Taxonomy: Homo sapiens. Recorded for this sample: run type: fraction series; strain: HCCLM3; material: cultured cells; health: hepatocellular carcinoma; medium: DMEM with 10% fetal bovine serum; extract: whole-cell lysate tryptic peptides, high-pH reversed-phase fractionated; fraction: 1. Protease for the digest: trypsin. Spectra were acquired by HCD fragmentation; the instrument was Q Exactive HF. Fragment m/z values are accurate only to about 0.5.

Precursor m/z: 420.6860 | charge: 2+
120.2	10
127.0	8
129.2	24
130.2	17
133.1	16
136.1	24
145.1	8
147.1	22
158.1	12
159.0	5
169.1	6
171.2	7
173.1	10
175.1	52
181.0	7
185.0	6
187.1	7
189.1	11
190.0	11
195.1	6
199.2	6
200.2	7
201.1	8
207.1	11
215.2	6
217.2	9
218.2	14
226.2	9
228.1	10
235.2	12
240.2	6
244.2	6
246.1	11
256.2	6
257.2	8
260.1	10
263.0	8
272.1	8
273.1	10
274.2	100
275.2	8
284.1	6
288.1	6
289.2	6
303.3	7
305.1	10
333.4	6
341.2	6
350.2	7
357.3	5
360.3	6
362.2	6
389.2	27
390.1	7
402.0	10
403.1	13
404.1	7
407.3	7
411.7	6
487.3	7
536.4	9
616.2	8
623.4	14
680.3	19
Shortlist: {"C(cam)GSFDVR": "99%"}
Calculated monoisotopic mass: 839.3596 Da
Precursor error: -2.5 ppm
Share of listed intensity explained: 41%
Bond coverage: 6 of 6
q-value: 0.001
Source protein: ATP-dependent RNA helicase DHX30 (DHX30, Q7L2E3)
Termini: one end was not made by the enzyme
Annotated peaks:
- 175.1: y1
- 274.2: y2
- 389.2: y3
- 536.4: y4
- 623.4: y5
- 680.3: y6
- 218.2: b2
- 305.1: b3
- 256.2: y2-18
- 257.2: y2-17
- 133.1: a1
- 190.0: a2
- 411.7: precursor-18^2
- 120.2: imm(F)
- 390.1: y3 13C